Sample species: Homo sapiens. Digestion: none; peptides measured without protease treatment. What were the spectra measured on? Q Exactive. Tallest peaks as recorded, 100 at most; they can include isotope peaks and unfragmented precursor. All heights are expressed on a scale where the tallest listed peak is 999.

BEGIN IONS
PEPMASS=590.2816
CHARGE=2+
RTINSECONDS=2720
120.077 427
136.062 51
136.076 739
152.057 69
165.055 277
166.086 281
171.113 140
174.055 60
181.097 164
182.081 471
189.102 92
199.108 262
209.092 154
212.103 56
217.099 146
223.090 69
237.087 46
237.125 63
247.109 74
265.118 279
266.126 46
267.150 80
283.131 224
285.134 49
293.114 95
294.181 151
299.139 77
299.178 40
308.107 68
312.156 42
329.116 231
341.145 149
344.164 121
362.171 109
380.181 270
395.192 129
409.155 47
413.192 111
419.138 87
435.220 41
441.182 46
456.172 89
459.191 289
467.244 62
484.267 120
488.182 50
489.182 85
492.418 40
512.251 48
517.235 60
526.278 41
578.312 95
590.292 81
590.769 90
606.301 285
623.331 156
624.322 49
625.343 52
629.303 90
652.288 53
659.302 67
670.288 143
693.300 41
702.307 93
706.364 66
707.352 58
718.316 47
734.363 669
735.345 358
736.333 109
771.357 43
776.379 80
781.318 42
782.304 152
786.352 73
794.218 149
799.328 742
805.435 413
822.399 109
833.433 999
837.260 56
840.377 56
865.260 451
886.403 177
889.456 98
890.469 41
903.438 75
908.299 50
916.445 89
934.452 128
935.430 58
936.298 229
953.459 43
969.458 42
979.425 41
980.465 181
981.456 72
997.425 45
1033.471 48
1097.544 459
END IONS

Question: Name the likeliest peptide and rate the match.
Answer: EPIFHQVM(ox)Y (very high)

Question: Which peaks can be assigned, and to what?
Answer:
182.081	y1
329.116	y2
693.300	y5
840.377	y6
953.459	y7
624.322	b5
265.118	y2-CH4SO
629.303	y5-CH4SO
776.379	y6-CH4SO
889.456	y7-CH4SO
1033.471	y8-NH3
517.235	y8-NH3++
209.092	b2-H2O
606.301	b5-H2O
734.363	b6-H2O
735.345	b6-NH3
833.433	b7-H2O
980.465	b8-H2O
981.456	b8-NH3
199.108	a2
413.192	int(FHQ)
526.278	int(IFHQ)
623.331	int(PIFHQ)
136.076	immonium Y
Further peaks fit a co-eluting peptide: M(ox)PVDPNEPTY [z=2] - y2 283.131, b3 344.164, y3 380.181, b4 459.191, b6 670.288, b7 799.328, b9 997.425